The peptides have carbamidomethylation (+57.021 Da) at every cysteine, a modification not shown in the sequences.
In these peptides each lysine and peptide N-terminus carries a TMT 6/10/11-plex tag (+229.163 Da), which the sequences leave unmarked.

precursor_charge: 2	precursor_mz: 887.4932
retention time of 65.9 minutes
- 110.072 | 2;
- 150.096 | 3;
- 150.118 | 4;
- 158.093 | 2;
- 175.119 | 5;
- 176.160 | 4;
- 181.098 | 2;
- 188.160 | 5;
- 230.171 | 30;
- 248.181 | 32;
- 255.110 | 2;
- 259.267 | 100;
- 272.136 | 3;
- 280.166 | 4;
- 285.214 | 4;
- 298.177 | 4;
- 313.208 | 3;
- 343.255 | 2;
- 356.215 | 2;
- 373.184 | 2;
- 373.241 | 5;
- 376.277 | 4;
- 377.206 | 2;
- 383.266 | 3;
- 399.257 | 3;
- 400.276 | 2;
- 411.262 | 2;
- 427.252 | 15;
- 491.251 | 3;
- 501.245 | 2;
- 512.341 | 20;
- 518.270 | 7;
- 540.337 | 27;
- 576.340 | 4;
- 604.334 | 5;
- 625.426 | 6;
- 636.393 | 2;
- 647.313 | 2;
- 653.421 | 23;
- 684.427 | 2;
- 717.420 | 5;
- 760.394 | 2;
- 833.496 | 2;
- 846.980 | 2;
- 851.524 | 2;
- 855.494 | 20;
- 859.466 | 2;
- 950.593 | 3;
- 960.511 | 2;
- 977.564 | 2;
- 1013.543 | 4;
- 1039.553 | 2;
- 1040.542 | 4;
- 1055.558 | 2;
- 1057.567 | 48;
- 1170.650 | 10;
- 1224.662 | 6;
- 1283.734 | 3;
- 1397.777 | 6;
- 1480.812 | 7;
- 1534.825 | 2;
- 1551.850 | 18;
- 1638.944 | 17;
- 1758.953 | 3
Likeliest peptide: M[Oxidation]NLIPTVIEQTNR
Reliability: 0.99
PTMs: oxidation on M1
Calculated monoisotopic mass: 1772.9658 Da
Bond coverage: 10 of 12
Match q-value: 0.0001
Stretches of unproven order: Q10-N12
Identified fragments: y1-NH3 = 158.093, y1 = 175.119, intact tag = 230.171, y2-NH3 = 272.136, internal-PTV-H2O = 280.166, internal-PTV = 298.177, y3-NH3 = 373.184, b1 = 377.206, internal-IPTV = 411.262, b2-CH4SO = 427.252, b2 = 491.251, y4-NH3 = 501.245, y4 = 518.270, b3-CH4SO = 540.337, a3 = 576.340, b3 = 604.334, y5 = 647.313, b4-CH4SO = 653.421, b4 = 717.420, y6 = 760.394, b6-CH4SO = 851.524, precursor-CH4SO++ = 855.494, y7 = 859.466, b7-CH4SO = 950.593, y8 = 960.511, y9-H2O = 1039.553, y9-NH3 = 1040.542, y9 = 1057.567, y10 = 1170.650, y11 = 1283.734, y12 = 1397.777

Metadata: Derived from Bacillus subtilis PY79. Digested with trypsin. For these measurements the instrument was Orbitrap Fusion.